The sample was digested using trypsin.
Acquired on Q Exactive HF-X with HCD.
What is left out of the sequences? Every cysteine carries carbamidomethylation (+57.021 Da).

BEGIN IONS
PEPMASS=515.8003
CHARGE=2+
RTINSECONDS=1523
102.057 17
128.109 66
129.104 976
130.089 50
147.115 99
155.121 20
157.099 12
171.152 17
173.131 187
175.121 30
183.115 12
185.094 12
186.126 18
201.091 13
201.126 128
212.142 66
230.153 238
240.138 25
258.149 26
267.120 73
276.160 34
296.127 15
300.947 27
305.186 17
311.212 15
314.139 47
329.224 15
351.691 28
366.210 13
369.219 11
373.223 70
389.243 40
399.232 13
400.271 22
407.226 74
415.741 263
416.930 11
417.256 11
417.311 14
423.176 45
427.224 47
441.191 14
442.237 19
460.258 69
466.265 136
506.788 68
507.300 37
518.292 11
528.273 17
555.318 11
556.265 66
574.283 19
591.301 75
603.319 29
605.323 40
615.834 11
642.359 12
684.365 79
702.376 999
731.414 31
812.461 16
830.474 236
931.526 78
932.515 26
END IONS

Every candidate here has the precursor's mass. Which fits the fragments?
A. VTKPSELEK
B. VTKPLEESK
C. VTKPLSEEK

A, VTKPSELEK.

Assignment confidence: confident, 99%
Explained peaks: 102.057 (imm. E); 129.104 (y1-H2O+); 130.089 (y1-NH3+); 147.115 (y1+); 157.099 (int PS-CO); 173.131 (a2+); 183.115 (b2-H2O+); 185.094 (int PS); 201.126 (b2+); 212.142 (int TK-H2O); 230.153 (int TK); 258.149 (y2-H2O+); 276.160 (y2+); 296.127 (int PSE-H2O); 311.212 (b3-H2O+); 314.139 (int PSE); 329.224 (b3+); 351.691 (y6++); 369.219 (b7-H2O++); 389.243 (y3+); 407.226 (y7-NH3++); 415.741 (y7++); 427.224 (int PSEL); 442.237 (int KPSE); 466.265 (y8++); 518.292 (y4+); 605.323 (y5+); 642.359 (b6+); 684.365 (y6-H2O+); 702.376 (y6+); 812.461 (y7-H2O+); 830.474 (y7+); 931.526 (y8+)